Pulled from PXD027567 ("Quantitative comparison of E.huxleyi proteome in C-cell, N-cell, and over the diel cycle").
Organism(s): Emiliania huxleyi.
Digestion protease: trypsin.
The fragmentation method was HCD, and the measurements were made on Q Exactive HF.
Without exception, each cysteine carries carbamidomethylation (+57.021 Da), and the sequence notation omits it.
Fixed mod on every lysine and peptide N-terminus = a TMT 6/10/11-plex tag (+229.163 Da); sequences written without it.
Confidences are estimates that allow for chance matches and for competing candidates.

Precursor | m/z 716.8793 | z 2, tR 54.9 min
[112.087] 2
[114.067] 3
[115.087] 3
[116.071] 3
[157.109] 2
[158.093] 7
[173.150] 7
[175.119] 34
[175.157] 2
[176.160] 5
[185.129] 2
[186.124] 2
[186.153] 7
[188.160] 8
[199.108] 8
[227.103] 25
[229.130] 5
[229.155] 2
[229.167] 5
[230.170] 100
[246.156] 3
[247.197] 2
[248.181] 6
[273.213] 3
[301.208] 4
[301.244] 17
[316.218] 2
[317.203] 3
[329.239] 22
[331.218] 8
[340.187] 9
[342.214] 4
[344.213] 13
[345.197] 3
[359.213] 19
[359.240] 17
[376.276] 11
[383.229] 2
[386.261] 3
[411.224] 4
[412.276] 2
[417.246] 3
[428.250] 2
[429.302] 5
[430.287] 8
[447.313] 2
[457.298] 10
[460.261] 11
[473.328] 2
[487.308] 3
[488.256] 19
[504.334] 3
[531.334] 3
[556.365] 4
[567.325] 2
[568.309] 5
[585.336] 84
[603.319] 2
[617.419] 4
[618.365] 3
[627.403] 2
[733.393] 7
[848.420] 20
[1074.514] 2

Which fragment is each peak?
immonium R-NH3 112.087, y(1)-H2O 157.109, y(1)-NH3 158.093, y(1) 175.119, int IA 185.129, int PE-CO 199.108, int PE 227.103, y(2)-NH3 229.130, whole tag 230.170, y(2) 246.156, a(1) 301.244, b(1) 329.239, int PEI 340.187, y(3)-NH3 342.214, y(3) 359.240, int PEIA 411.224, b(2)-H2O 412.276, b(2) 430.287, b(3) 531.334, y(5)-H2O 567.325, y(5)-NH3 568.309, y(5) 585.336, b(4) 618.365, b(5) 733.393, b(6) 848.420, b(8) 1074.514

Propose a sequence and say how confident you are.
VTTSDDPEIAR
How sure: high

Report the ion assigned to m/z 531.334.
Ion: b(3). m/z: 531.334. Corresponds to the first 3 residues (VTT), charge 1+.

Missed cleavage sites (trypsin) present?
None present.

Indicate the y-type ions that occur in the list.
y1, y2, y3 and y5.